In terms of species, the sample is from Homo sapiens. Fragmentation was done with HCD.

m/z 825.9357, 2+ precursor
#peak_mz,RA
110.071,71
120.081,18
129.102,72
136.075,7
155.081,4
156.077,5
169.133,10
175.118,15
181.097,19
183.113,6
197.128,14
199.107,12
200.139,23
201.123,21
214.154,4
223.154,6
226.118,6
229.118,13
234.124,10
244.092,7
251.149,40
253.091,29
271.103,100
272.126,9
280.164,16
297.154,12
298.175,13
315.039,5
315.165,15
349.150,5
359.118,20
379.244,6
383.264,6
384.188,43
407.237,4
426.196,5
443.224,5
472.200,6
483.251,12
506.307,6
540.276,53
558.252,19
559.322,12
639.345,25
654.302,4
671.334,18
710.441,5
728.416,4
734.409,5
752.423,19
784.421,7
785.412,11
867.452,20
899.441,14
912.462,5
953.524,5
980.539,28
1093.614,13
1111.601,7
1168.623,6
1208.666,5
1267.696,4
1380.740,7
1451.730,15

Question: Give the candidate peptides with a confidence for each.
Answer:
  AKDQDILDLVGVLHD, high

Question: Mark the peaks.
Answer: 271.103 is y2, 384.188 is y3, 483.251 is y4, 540.276 is y5, 639.345 is y6, 752.423 is y7, 867.452 is y8, 980.539 is y9, 1093.614 is y10, 1208.666 is y11, 1451.730 is y13, 200.139 is b2, 315.165 is b3, 443.224 is b4, 558.252 is b5, 671.334 is b6, 784.421 is b7, 899.441 is b8, 1111.601 is b10, 1168.623 is b11, 1267.696 is b12, 253.091 is y2-H2O, 734.409 is y7-H2O, 183.113 is b2-NH3, 297.154 is b3-H2O, 426.196 is b4-NH3, 654.302 is b6-NH3, 201.123 is internal DI-CO, 223.154 is internal LH-CO, 229.118 is internal DI, 244.092 is internal DQ, 251.149 is internal LH, 359.118 is internal DQD, 407.237 is internal GVLH, 472.200 is internal DQDI, 110.071 is Imm-H

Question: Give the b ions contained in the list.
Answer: b2, b3, b4, b5, b6, b7, b8, b10, b11 and b12.